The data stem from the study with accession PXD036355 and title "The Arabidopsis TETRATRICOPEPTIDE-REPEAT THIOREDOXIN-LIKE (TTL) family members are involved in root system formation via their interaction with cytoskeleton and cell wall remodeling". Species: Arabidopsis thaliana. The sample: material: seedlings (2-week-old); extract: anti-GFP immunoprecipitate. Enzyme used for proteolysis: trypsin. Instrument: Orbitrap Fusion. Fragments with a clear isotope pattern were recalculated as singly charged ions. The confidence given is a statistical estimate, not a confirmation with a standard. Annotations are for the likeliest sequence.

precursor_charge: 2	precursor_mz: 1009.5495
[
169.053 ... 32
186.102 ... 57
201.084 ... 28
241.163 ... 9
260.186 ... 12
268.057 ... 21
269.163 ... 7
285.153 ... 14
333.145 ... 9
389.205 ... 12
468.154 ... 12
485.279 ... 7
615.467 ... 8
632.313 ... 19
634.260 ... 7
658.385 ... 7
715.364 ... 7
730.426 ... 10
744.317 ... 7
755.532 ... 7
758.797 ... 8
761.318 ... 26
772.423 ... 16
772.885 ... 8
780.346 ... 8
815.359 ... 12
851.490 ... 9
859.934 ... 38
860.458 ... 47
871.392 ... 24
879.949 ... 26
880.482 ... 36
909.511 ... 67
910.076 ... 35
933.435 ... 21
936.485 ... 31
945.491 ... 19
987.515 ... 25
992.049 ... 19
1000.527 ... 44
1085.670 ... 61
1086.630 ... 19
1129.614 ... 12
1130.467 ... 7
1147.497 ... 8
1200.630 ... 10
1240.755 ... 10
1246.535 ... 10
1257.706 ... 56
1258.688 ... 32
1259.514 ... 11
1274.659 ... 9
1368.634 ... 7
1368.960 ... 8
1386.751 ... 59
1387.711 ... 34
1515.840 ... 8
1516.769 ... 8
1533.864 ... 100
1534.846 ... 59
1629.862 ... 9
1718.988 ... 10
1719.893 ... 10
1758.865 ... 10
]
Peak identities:
y9: 1085.670
y11 +GD: 1257.706
y12 +E: 1386.751
y13 +F: 1533.864
y14 +K(+57.02): 1718.988
y15++ +V: 909.511
b2 +AE: 201.084
b4 +VK(+57.02): 485.279
b8: 933.435
b13: 1516.769
b14 +I: 1629.862
b15 +E: 1758.865
b15++: 879.949
b16++ +L: 936.485
y13-H2O: 1515.840
y14-NH3++: 851.490
prec-H2O++: 1000.527
y13 isotope: 1534.846
Best match: AEVK(+57.02)FEGDTLVNRIELK (90%)
Modifications: carbamidomethylation on K4; Theoretical neutral mass: 2017.0844 Da; Precursor mass error: +0.0 ppm; Matched intensity: 44%; Cleavages seen: 10 of 16; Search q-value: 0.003; From protein: Green fluorescent protein (GFP, P42212); Protein positions: 110-126; Taxon: Aequorea victoria; Measured neutral mass: 2017.084 Da; Order not shown by the fragments: A1-E2, G7-D8, T9-R13